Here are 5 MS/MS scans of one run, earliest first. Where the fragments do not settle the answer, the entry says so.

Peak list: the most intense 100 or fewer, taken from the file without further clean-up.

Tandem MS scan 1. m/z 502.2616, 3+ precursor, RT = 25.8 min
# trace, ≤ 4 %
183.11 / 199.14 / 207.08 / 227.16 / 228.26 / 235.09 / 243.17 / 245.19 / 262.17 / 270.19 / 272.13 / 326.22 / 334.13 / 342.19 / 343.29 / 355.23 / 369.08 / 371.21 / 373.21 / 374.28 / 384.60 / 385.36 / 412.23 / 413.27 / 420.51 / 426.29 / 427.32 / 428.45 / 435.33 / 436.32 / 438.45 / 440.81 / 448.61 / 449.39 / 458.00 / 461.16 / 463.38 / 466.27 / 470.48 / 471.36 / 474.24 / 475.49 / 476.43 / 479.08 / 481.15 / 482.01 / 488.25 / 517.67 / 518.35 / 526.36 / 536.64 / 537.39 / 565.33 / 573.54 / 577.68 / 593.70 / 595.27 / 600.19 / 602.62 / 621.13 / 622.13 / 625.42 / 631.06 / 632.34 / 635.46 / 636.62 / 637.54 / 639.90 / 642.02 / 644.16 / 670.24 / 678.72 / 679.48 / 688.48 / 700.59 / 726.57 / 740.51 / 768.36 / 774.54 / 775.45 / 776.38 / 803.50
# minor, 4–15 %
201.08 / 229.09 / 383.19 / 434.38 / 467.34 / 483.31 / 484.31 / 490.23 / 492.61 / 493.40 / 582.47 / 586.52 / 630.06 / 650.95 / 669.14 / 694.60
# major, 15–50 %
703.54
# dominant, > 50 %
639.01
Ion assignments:
- 639.01: y12++
- 703.54: y13++
- 630.06: y12-H2O++
- 582.47: y11++ or b11++
- 229.09: b2
- 467.34: b13+++
- 490.23: b9++
- 650.95: b12++
- 201.08: a2
Leading candidate: VELENGHTVLAHVS 0.99
Precursor error: -3.4 ppm
Explained intensity: 49%
Cleavages seen: 5 of 13
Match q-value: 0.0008
From protein: Translation initiation factor IF-1 (infA, P20458)
Neutral mass: 1503.763 Da
Specificity: one end was not made by the enzyme

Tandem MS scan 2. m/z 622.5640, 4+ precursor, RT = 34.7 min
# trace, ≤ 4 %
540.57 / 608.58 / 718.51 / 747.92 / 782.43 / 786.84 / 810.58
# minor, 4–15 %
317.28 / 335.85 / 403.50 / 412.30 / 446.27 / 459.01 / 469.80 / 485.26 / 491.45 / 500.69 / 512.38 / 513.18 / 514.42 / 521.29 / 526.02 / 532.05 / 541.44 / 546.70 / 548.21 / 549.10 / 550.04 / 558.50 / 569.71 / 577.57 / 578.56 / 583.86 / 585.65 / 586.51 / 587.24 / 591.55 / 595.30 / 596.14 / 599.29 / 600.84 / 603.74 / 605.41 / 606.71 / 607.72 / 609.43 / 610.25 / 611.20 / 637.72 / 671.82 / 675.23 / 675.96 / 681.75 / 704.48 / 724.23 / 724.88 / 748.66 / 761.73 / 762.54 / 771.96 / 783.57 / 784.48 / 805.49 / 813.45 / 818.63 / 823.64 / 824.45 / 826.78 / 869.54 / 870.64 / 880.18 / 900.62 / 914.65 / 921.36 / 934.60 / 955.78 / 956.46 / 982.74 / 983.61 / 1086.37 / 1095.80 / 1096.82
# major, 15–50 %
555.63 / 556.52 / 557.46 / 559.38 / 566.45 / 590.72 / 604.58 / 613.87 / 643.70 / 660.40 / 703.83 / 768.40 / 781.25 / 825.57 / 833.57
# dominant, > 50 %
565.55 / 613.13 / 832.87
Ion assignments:
- 832.87: b13++ or y14++
- 768.40: y13++ or b12++
- 590.72: b9++
- 660.40: y6
- 703.83: y12++ or b11++
- 781.25: b19+++
- 559.38: y5
- 823.64: y7 or y14-H2O++
- 412.30: y7++
- 446.27: y4
- 610.25: b14+++
- 914.65: b14++
- 805.49: y7-H2O
- 317.28: y3
Leading candidate: LYRSFR(+0.98)QEVPEEEYTIELGK 0.45; else LYR(+0.98)SFRQEVPEEEYTIELGK 0.35
Same sequence; the site is what is uncertain.
From protein: Pyruvate dehydrogenase E1 component subunit beta (pdhB, P21882)
Neutral mass: 2486.227 Da

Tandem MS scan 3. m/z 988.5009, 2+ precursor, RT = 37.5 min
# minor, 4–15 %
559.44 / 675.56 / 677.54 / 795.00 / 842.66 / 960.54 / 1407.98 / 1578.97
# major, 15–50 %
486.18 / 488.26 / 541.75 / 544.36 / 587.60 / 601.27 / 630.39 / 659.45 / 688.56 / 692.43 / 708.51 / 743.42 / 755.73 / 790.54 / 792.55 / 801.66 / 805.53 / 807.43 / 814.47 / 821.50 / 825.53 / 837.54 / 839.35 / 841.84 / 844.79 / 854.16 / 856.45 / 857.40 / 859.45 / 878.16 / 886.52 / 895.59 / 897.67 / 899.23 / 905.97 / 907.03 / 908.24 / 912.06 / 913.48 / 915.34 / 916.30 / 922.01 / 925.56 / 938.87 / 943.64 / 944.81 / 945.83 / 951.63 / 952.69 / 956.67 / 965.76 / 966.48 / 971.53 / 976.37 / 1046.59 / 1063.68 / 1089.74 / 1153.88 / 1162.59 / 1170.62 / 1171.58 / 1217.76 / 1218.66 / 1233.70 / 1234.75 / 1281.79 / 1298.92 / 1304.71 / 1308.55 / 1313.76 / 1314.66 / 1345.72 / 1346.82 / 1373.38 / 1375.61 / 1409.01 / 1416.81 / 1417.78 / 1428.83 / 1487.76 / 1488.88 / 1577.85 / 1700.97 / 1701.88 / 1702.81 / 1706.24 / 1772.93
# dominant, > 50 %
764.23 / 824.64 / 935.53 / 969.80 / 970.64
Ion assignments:
- 764.23: y15++
- 1701.88: b17 isotope
- 1700.97: b17
- 1170.62: y12
- 1089.74: b10
- 1487.76: b15
- 1345.72: b13
- 1346.82: b13 isotope
- 1217.76: b12
- 659.45: b6-H2O
- 1416.81: b14
- 630.39: y6
- 488.26: y4
- 821.50: y16++
- 1218.66: b12 isotope
- 805.53: b7
- 1488.88: b15 isotope
- 886.52: y9
- 559.44: y5
Leading candidate: VSFDVEQGARGAQAANVQK as its M+1 isotope 0.85
Explained intensity: 19%
Cleavages seen: 9 of 18
From protein: Cold shock protein CspC (cspC, P39158)
Neutral mass: 1974.987 Da (M+1 peak)

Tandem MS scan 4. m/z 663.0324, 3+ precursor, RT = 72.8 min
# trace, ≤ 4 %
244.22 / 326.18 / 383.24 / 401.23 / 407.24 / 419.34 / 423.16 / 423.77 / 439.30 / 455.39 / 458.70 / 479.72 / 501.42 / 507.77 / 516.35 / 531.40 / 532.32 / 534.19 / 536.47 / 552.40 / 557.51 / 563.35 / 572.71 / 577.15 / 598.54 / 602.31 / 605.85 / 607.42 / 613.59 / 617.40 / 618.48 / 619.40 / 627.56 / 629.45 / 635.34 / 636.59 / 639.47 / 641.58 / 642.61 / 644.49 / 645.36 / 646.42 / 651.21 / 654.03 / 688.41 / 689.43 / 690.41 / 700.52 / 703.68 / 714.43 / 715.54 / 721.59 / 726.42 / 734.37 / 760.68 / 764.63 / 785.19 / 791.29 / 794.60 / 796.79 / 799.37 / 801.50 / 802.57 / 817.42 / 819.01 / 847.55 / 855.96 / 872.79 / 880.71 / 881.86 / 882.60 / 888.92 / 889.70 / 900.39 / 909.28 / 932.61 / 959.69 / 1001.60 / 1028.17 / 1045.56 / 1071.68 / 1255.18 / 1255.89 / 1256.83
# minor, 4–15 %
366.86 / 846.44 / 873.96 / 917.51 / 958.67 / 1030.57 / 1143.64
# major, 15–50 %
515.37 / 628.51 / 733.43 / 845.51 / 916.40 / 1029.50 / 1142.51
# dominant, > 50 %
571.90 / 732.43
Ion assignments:
- 732.43: y6
- 845.51: y7
- 733.43: y6 isotope
- 958.67: y8
- 366.86: y6++
- 846.44: y7 isotope
- 627.56: y5-H2O
- 959.69: y8 isotope
- 801.50: b7
- 536.47: y9++
- 645.36: y5
- 802.57: b7 isotope
Leading candidate: GVYPWTPNILLSNRSLR as its M+1 isotope 0.15; else GVYPWTPN(+0.98)ILLSNRSLR 0.10
Deamidation and a 13C precursor both add about 1 Da.
Neutral mass: 1986.075 Da (M+1 peak)

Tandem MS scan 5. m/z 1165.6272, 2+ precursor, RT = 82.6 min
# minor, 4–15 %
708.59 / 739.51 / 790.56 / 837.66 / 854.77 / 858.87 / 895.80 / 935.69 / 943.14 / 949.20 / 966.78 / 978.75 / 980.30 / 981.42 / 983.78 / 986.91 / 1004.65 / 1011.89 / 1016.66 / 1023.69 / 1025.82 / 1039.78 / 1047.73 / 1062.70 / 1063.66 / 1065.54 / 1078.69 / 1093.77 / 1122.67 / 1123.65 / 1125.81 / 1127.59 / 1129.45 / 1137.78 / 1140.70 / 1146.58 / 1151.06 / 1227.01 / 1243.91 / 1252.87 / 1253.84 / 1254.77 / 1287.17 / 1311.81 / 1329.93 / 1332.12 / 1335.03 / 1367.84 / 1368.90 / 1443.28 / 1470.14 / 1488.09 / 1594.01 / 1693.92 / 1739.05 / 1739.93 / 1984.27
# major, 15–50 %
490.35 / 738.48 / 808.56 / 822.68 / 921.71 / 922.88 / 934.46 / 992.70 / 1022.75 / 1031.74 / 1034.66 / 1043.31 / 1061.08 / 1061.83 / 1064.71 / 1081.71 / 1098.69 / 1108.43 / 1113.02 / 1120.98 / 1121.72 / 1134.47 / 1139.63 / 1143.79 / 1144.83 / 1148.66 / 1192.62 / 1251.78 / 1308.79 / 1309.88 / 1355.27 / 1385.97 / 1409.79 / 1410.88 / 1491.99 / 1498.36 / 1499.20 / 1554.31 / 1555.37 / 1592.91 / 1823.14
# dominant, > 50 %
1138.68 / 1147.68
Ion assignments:
- 1138.68: y10
- 1308.79: y12
- 1139.63: y10 isotope
- 1409.79: y13
- 1022.75: b9
- 738.48: y6
- 1251.78: y11
- 1592.91: b15
- 921.71: b8
- 1081.71: y9
- 1309.88: y12 isotope
- 1031.74: y19++
- 808.56: b7
- 1410.88: y13 isotope
- 1823.14: b17-H2O
- 922.88: b8 isotope
- 490.35: y4
- 790.56: b7-H2O
- 1252.87: y11 isotope
- 1693.92: b16
- 1023.69: b9 isotope
- 1063.66: y9-H2O
- 837.66: y7
- 1004.65: b9-H2O
- 1739.93: y16 isotope
- 1594.01: b15 isotope
- 1739.05: y16
- 739.51: y6 isotope
Leading candidate: (+26.02)-EIPIISELTGLGDEVTFTEIK 0.90
Precursor error: +4.0 ppm
Explained intensity: 36%
Cleavages seen: 12 of 20
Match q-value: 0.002
From protein: ATP synthase gamma chain (atpG, P37810)
Neutral mass: 2329.240 Da

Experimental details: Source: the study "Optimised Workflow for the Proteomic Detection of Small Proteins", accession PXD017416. Species sampled: Bacillus subtilis subsp. subtilis str. 168. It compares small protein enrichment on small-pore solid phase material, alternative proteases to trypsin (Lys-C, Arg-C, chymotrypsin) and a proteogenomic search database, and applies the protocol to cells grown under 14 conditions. Sample details: strain: 168 trp+; material: cells (intracellular proteins); extract: Lys-C digest; method: LTQ Orbitrap Elite, CID. Cleavage enzyme: trypsin. Precursor fragmentation: CID. Fragment masses are of low resolution, good to about 0.5 m/z.